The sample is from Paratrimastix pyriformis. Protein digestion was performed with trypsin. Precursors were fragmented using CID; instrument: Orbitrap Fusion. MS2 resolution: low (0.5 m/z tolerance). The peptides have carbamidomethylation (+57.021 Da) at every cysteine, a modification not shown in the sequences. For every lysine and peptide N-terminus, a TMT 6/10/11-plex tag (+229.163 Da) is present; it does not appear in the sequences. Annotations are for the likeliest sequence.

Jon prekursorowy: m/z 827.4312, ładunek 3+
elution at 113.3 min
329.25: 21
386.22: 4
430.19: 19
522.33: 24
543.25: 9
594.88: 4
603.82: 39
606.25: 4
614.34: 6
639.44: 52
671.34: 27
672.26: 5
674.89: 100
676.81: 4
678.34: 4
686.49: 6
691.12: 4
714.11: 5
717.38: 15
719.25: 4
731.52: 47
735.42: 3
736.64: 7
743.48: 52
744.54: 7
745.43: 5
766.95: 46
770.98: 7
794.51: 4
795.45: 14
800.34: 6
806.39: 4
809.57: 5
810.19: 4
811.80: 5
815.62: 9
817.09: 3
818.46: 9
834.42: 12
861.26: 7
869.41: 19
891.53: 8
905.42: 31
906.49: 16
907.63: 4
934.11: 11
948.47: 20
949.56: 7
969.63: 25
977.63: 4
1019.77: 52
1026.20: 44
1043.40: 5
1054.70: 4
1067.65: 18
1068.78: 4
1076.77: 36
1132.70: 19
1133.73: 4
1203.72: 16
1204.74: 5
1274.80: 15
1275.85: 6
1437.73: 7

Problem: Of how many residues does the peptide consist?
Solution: Residue count: 21.

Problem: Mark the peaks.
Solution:
ion	m/z
y3+	329.25
y4+	430.19
y5+	543.25
y6+	614.34
y7+	671.34
y8+	834.42
y9+	948.47
y10+	1019.77
y11+	1132.70
y12+	1203.72
y13+	1274.80
y14+	1437.73
y16++	869.41
b5+	743.48
b7+	1043.40
b7++	522.33
b8++	603.82
b9++	639.44
b10++	674.89
b11++	731.52
b12++	766.95
b14++	905.42
b15++	934.11
b16++	969.63
b17++	1026.20
b18++	1076.77
b18-H2O++	1067.65
y7+ 13C	672.26
b5+ 13C	744.54
y9+ 13C	949.56
y11+ 13C	1133.73
y12+ 13C	1204.74
y13+ 13C	1275.85

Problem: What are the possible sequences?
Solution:
1. EGIVDYHYAAIANYGALTPGR, 0.99

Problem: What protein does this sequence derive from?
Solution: Glutamine synthetase (PAPYR_4158, A0ABQ8USP6), residues 47 to 67.

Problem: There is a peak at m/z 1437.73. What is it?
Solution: The peak at m/z 1437.73 is assigned to y14+, which represents the last 14 residues (YAAIANYGALTPGR), charge 1+.

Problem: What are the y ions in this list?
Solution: y3, y4, y5, y6, y7, y8, y9, y10, y11, y12, y13, y14 and y16.